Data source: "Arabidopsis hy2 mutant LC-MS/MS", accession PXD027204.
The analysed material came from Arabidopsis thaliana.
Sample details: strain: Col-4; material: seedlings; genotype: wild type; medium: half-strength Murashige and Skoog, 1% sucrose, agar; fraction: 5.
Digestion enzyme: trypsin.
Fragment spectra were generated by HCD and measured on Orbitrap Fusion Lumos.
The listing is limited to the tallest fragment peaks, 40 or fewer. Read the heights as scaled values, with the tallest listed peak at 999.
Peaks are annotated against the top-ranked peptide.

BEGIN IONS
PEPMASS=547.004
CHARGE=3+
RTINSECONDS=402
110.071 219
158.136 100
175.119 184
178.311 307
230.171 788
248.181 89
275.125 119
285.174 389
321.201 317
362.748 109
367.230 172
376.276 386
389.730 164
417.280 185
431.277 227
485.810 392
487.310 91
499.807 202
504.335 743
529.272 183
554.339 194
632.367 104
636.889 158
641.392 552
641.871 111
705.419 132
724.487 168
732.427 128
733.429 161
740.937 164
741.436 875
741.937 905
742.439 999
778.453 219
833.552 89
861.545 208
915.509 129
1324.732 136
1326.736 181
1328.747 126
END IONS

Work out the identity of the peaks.
immonium H at 110.071, whole tag at 230.171, y3^2 at 321.201, b2^2 at 362.748, b1 at 367.230, y1 at 376.276, y4^2 at 389.730, b3^2 at 431.277, y2-NH3 at 487.310, b4^2 at 499.807, y2 at 504.335, b6^2 at 632.367, y6^2 at 636.889, y3 at 641.392, b2 at 724.487, y4 at 778.453, a3 at 833.552, b3 at 861.545, y5 at 915.509

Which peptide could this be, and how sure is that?
(tmt)-HK(tmt)HHHQK(tmt), probability 99%